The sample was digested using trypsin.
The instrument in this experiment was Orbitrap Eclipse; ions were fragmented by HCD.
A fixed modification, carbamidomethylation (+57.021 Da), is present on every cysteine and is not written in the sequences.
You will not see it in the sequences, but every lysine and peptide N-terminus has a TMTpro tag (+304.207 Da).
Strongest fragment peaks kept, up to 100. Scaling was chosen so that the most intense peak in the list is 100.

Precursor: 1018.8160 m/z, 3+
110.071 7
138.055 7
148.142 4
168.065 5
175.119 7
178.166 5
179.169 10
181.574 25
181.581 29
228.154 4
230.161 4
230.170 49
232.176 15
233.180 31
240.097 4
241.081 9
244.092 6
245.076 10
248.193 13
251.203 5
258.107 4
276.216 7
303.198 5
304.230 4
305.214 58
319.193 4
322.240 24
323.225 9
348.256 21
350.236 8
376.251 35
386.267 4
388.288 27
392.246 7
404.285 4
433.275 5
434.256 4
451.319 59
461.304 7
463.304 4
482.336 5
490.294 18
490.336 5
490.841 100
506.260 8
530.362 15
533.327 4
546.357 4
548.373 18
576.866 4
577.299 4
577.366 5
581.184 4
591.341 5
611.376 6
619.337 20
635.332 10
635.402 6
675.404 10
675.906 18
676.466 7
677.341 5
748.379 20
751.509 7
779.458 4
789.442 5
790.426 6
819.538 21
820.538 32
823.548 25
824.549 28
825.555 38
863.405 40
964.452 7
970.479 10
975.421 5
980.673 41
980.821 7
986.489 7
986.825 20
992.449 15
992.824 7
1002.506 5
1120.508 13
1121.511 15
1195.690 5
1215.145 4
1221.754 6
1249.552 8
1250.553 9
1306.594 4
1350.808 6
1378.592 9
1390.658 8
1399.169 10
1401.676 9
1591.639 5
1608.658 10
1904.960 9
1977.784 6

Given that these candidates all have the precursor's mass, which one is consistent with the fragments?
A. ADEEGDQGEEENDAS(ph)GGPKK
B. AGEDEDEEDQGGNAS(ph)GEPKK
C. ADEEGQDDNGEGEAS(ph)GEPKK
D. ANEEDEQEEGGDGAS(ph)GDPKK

Pick D, ANEEDEQEEGGDGAS(ph)GDPKK.

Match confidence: high
Matched peaks: 451.319 (y(1)), 980.673 (y(3)), 490.841 (y(3)²⁺), 576.866 (y(5)²⁺), 376.251 (b(1)), 490.294 (b(2)), 619.337 (b(3)), 748.379 (b(4)), 863.405 (b(5)), 992.449 (b(6)), 1120.508 (b(7)), 1249.552 (b(8)), 1378.592 (b(9)), 1221.754 (y(6)-H3PO4), 611.376 (y(6)-H3PO4²⁺), 675.404 (y(8)-H3PO4²⁺), 975.421 (b(6)-NH3), 348.256 (a(1)), 591.341 (a(3)), 964.452 (a(6)), 244.092 (int EGG), 305.214 (tag ion), 577.366 (y(5)²⁺ iso1), 1121.511 (b(7) iso1), 1250.553 (b(8) iso1)